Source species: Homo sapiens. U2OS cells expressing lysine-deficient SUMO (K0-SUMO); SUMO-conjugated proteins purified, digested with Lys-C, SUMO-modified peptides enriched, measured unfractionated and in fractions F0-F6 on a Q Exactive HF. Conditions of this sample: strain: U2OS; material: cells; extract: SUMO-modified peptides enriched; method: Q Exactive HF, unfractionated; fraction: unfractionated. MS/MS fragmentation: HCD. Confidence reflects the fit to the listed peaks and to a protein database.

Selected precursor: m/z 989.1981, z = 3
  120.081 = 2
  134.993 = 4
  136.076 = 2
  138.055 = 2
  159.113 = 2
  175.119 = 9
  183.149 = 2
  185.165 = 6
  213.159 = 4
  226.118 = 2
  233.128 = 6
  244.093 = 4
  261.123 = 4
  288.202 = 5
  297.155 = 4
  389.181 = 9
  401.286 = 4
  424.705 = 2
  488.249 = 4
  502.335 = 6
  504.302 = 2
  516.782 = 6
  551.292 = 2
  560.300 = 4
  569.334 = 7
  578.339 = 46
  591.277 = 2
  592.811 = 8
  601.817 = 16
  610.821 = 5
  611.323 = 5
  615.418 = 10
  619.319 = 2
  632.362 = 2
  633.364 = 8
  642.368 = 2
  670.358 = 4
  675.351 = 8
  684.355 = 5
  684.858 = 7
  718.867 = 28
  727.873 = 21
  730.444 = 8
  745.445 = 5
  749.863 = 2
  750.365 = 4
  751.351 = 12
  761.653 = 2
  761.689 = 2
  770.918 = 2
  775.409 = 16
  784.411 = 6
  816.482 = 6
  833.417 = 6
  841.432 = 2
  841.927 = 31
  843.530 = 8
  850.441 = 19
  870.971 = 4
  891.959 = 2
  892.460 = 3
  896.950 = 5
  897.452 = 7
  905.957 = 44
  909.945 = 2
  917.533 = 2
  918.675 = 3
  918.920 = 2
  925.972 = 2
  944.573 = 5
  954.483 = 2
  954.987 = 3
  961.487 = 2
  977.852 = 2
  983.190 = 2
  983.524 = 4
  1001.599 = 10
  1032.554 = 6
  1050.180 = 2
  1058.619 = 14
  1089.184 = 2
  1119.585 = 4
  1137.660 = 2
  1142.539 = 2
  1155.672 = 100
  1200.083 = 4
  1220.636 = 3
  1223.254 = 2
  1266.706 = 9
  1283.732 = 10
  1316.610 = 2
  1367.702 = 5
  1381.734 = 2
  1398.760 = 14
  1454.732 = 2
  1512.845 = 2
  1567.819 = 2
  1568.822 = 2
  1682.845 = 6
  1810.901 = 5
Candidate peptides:
#1 RPLHQLATDSTFSLDQPGGTLDLTLIR [99%]
Formula: C130H213N37O42; Bond coverage: 23 of 26; Protein: Transcription intermediary factor 1-beta (TRIM28, Q13263); Position in protein: 718-744; Protein's organism: Homo sapiens; Observed mass: 2964.572 Da
Fragment ions: 120.081 (imm(F)) | 175.119 (y1) | 226.118 (int QP) | 244.093 (int DQ) | 288.202 (y2) | 401.286 (y3) | 502.335 (y4) | 504.302 (b4) | 516.782 (b9^2+) | 551.292 (b10-H2O^2+) | 560.300 (b10^2+) | 569.334 (y11-H2O^2+) | 578.339 (y11^2+) | 601.817 (b11-H2O^2+) | 610.821 (b11^2+) | 611.323 (b11^2+ isotope) | 615.418 (y5) | 632.362 (b5) | 633.364 (y12-H2O^2+) | 642.368 (y12^2+) | 675.351 (b12-H2O^2+) | 684.355 (b12^2+) | 684.858 (b12^2+ isotope) | 718.867 (b13-H2O^2+) | 727.873 (b13^2+) | 730.444 (y6) | 745.445 (b6) | 775.409 (b14-H2O^2+) | 784.411 (b14^2+) | 816.482 (b7) | 833.417 (b15-NH3^2+) | 841.927 (b15^2+) | 843.530 (y7) | 896.950 (b16-H2O^2+) | 897.452 (b16-H2O^2+ isotope) | 905.957 (b16^2+) | 917.533 (b8) | 944.573 (y8) | 954.483 (b17^2+) | 954.987 (b17^2+ isotope) | 983.190 (parent-H2O^3+) | 983.524 (parent-NH3^3+) | 1001.599 (y9) | 1032.554 (b9) | 1058.619 (y10) | 1119.585 (b10) | 1137.660 (y11-H2O) | 1155.672 (y11) | 1220.636 (b11) | 1266.706 (y12-NH3) | 1283.732 (y12) | 1367.702 (b12) | 1381.734 (y13-NH3) | 1398.760 (y13) | 1454.732 (b13) | 1567.819 (b14) | 1568.822 (b14 isotope) | 1682.845 (b15) | 1810.901 (b16)